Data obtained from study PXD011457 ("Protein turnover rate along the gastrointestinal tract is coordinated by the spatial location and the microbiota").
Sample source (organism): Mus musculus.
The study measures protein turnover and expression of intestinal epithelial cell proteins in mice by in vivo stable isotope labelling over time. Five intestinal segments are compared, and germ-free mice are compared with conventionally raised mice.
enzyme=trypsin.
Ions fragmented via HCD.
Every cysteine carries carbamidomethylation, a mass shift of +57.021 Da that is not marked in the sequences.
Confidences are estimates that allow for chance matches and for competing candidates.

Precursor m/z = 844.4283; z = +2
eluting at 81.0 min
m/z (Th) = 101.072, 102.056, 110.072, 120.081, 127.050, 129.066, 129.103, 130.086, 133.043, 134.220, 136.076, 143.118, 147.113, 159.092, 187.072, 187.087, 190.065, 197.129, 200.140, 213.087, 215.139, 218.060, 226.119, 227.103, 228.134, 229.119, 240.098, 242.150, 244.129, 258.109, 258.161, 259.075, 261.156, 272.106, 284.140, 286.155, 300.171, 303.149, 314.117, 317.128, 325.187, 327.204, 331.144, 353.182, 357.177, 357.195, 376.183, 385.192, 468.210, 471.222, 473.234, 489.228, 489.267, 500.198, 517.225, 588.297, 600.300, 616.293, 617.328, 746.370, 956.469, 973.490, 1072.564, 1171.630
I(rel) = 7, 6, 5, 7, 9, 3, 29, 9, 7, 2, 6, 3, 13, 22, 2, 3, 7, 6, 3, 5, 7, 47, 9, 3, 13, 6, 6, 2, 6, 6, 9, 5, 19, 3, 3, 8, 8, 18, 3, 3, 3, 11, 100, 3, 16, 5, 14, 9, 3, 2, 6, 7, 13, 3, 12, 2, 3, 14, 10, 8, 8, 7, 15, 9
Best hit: CGLWVVQVEQIDNK
Confidence: 0.99
Chemical formula: C74H118N20O23S | Precursor mass error: +1.2 ppm | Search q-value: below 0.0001 | Organism: Mus musculus
Peak identities: immonium Q 101.07, immonium E 102.06, y1-H2O 129.10, y1-NH3 130.09, a1 133.04, y1 147.11, immonium W 159.09, a2 190.07, int(VQ-CO) 200.14, b2 218.06, int(VQ) 228.13, int(VE) 229.12, int(EQ-H2O) 240.10, int(QI) 242.15, y2-NH3 244.13, int(EQ) 258.11, int(WV-CO) 258.16, y2 261.16, int(WV) 286.16, int(LW) 300.17, a3 303.15, int(VVQ) 327.20, b3 331.14, int(QVE) 357.18, int(GLW) 357.20, y3 376.18, int(QIDN) 471.22, a4 489.23, y4 489.27, b4 517.23, a5 588.30, y5-NH3 600.30, b5 616.29, y5 617.33, y6 746.37, y8-NH3 956.47, y8 973.49, y9 1072.56, y10 1171.63